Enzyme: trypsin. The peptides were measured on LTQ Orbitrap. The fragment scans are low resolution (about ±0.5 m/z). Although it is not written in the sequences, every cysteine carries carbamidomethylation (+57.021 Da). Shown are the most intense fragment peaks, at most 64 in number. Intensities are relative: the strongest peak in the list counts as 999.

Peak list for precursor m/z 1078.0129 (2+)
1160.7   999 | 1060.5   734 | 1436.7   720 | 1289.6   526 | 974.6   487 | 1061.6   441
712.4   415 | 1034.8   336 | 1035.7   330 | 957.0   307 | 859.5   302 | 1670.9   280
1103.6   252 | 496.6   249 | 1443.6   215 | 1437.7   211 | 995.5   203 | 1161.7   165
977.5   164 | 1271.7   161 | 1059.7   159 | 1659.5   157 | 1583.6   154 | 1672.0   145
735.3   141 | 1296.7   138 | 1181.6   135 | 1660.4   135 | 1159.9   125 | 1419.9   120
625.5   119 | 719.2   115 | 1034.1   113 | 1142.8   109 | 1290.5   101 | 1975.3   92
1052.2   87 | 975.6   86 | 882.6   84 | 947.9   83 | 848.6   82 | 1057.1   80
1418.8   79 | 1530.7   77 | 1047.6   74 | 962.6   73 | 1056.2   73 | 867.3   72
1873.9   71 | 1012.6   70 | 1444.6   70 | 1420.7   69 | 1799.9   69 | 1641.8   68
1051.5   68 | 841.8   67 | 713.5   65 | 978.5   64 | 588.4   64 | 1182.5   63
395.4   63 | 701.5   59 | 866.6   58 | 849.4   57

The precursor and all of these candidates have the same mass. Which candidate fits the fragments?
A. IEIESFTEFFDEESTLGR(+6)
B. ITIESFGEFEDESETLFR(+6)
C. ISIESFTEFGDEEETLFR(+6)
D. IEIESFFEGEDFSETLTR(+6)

D, i.e. IEIESFFEGEDFSETLTR(+6). Matches among the b and y ions: 8 for A, 1 for B, 2 for C and 25 for D.

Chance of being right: 99%
Fragment ions: {"395.4": "y3+", "496.6": "y4+", "625.5": "y5+", "701.5": "b6-H2O+", "712.4": "y6+", "713.5": "y6+ 13C", "719.2": "b6+", "848.6": "b7-H2O+", "859.5": "y7+", "866.6": "b7+", "947.9": "y16-H2O++", "957.0": "y16++", "974.6": "y8+", "975.6": "y8+ 13C", "977.5": "b8-H2O+", "978.5": "b8-H2O+ 13C", "995.5": "b8+", "1012.6": "y17-H2O++", "1103.6": "y9+", "1160.7": "y10+", "1161.7": "y10+ 13C", "1181.6": "b10+", "1182.5": "b10+ 13C", "1271.7": "y11-H2O+", "1289.6": "y11+", "1290.5": "y11+ 13C", "1296.7": "b11+", "1418.8": "y12-H2O+", "1436.7": "y12+", "1437.7": "y12+ 13C", "1443.6": "b12+", "1444.6": "b12+ 13C", "1530.7": "b13+", "1583.6": "y13+", "1641.8": "b14-H2O+", "1659.5": "b14+", "1660.4": "b14+ 13C", "1670.9": "y14+", "1672.0": "y14+ 13C", "1799.9": "y15+", "1873.9": "b16+"}